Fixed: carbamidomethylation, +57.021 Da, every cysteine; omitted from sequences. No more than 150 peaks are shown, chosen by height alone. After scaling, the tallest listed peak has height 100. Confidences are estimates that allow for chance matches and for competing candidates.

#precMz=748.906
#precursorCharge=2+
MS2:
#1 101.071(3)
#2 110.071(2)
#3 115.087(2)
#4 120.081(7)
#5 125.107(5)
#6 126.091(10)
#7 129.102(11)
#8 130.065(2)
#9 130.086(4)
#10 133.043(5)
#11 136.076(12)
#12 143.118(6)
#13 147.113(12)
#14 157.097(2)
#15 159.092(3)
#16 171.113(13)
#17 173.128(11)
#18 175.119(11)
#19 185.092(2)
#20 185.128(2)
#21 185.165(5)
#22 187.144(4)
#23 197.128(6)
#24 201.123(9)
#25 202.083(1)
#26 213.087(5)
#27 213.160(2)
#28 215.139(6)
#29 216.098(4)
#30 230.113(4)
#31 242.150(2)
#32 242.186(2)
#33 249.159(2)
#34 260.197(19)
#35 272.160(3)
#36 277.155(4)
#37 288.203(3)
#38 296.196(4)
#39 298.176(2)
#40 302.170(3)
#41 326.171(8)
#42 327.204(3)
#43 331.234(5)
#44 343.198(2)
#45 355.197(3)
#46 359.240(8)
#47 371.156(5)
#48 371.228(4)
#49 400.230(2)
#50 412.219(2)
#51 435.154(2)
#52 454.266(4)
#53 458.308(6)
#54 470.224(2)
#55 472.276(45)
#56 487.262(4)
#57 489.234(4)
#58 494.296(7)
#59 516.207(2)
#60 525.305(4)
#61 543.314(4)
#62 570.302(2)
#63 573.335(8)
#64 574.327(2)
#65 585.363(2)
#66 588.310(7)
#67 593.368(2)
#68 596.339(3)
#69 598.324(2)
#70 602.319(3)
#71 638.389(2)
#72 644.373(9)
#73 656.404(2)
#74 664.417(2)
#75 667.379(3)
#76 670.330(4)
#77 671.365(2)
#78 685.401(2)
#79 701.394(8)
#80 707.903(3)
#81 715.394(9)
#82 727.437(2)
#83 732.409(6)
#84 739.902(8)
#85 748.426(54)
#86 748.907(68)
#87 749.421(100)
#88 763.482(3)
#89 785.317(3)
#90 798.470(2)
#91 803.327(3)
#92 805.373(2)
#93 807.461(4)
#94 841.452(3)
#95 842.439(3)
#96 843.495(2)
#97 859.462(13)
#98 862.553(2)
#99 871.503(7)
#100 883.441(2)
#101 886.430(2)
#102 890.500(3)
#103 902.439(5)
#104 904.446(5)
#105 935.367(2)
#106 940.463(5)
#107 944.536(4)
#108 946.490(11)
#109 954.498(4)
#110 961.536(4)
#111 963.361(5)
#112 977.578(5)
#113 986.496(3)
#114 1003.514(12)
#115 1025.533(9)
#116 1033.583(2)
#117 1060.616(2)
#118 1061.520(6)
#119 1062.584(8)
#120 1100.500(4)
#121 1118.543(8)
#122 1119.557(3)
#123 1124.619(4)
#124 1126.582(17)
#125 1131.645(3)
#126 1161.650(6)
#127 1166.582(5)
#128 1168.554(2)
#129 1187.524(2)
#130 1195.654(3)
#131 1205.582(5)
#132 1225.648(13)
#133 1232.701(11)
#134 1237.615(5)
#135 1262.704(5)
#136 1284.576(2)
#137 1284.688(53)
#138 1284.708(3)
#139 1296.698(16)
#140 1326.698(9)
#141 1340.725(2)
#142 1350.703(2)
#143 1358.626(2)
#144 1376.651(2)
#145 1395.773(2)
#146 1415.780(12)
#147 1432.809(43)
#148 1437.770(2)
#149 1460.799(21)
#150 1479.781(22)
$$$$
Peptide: (+42.01)-KTVTAM(+15.99)DVVYALK
Confidence: 0.90
Elemental formula: C67H113N15O21S; Calculated mass: 1495.7956 Da; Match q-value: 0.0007; Order taken from the database: none
Marked peaks:
* 129.102 = y_1-H2O
* 130.086 = y_1-NH3
* 136.076 = Imm-Y
* 143.118 = a_1
* 147.113 = y_1
* 171.113 = b_1
* 242.186 = y_2-H2O
* 260.197 = y_2
* 272.160 = b_2
* 302.170 = TVT internal
* 331.234 = y_3
* 371.228 = b_3
* 435.154 = TAM(+15.99)D internal
* 454.266 = b_4-H2O
* 472.276 = b_4
* 494.296 = y_4
* 525.305 = b_5-H2O
* 543.314 = b_5
* 593.368 = y_5
* 739.902 = p-H2O²⁺
* 748.907 = p²⁺
* 805.373 = b_7
* 807.461 = y_7
* 886.430 = b_8-H2O
* 890.500 = y_8-CH4SO
* 904.446 = b_8
* 954.498 = y_8
* 961.536 = y_9-CH4SO
* 1003.514 = b_9
* 1025.533 = y_9
* 1062.584 = y_10-CH4SO
* 1126.582 = y_10
* 1161.650 = y_11-CH4SO
* 1166.582 = b_10
* 1225.648 = y_11
* 1237.615 = b_11
* 1262.704 = y_12-CH4SO
* 1326.698 = y_12
* 1350.703 = b_12

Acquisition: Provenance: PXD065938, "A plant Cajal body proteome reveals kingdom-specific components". Sample: Nicotiana benthamiana. Formaldehyde-fixed leaves; FANS then FAPS of CoilinA-GFP particles, ultracentrifugation; or TurboID biotin labelling with streptavidin enrichment. SDS-PAGE in-gel digestion, C18 StageTips; nanoLC-MS/MS on Exploris 480 (top20 HCD) or Q Exactive HF (top7). Experimental condition: material: leaf nuclear fractions and isolated Cajal bodies; extract: fluorescence-activated sorted nuclei and particles, crosslink reversed; method: label-free, Orbitrap Exploris 480, top20 HCD; pooled peak list. Peptides were generated by digestion with trypsin. Fragment m/z values are singly charged equivalents where a charge could be assigned, and as recorded otherwise.